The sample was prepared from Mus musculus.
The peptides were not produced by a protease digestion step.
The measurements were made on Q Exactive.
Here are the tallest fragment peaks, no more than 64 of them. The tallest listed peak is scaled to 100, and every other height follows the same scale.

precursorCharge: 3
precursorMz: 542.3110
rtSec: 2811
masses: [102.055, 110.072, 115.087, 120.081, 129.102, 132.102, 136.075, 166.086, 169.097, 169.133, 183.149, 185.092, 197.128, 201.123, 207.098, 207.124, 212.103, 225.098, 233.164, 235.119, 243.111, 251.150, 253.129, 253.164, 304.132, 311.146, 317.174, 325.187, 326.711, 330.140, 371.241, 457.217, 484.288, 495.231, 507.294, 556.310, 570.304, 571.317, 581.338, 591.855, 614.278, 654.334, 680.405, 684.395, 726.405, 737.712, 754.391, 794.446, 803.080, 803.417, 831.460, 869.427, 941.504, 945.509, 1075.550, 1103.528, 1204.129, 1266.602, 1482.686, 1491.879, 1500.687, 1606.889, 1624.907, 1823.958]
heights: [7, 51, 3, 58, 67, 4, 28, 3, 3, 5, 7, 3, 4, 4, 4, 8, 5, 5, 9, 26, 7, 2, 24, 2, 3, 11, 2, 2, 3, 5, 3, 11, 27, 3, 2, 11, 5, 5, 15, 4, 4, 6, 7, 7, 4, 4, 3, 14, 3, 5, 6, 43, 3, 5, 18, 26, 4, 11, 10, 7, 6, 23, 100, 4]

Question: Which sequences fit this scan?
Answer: LRVDPVNFKLLSHS [secure, 99%]

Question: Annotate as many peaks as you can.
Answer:
immonium H 110.072
immonium F 120.081
y2-18 225.098
y2 243.111
b2-17 253.164
y3 330.140
b4 484.288
y5 556.310
y10(2+) 571.317
b5 581.338
b10(2+) 591.855
b6 680.405
y6 684.395
b7 794.446
y7 831.460
b8 941.504
y8 945.509
p 1624.907

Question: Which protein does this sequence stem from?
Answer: Hemoglobin subunit alpha (HBA, P01966, Bos taurus), residues 92 to 105.